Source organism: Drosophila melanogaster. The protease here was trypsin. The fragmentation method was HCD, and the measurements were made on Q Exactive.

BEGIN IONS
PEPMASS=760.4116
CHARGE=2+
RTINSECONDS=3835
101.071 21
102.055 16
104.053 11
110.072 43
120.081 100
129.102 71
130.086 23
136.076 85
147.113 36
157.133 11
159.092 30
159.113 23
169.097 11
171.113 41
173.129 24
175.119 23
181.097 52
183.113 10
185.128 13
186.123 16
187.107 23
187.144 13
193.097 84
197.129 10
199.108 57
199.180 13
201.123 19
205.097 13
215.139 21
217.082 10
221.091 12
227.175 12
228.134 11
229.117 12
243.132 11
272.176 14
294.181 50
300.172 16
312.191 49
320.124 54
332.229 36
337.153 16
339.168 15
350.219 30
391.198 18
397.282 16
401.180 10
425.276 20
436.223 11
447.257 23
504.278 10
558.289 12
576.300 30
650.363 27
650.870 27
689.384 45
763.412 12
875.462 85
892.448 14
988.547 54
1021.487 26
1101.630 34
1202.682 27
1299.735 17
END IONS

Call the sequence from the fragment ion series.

With m/z 760.4116 and charge 2+, the precursor has a neutral mass of 1518.809 Da.

For the y series, read from the C-terminus and start from water plus a proton (19.018):
y1 147.113: +128.095 = K
y3 332.229: +185.116 = a gap that may be G + K (this step gives no order)
y4 447.257: +115.028 = D
y5 576.300: +129.043 = E
y6 689.384: +113.084 = L/I
y7 875.462: +186.078 = W
y8 988.547: +113.085 = L/I
y9 1101.630: +113.083 = L/I
y10 1202.682: +101.052 = T
y11 1299.735: +97.053 = P
From the last y ion up to MH+: 220.08 = a gap that may be G + Y (this step gives no order)

What the steps support is [220.08]PTLLWLED[185.116]K; they leave the rest open. I and L are not distinguished.

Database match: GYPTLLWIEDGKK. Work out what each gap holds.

Gap 220.08 -> GY (220.085)
Gap 185.116 -> GK (185.116)
Peptide mass: 1518.808 Da (calculated).

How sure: 0.99
Marked peaks: 875.462 [y7], 136.076 [Y immonium], 193.097 [a2], 129.102 [y1-18], 988.547 [y8], 294.181 [internal PTL-18], 312.191 [internal PTL], 689.384 [y6], 147.113 [y1], 332.229 [y3], 1101.630 [y9], 159.092 [W immonium], 576.300 [y5], 650.870 [y11^2+i], 650.363 [y11^2], 1202.682 [y10], 447.257 [y4], 130.086 [y1-17], 425.276 [internal PTLL], 1299.735 [y11], 102.055 [E immonium], 221.091 [b2], 558.289 [y5-18], 401.180 [b4-18]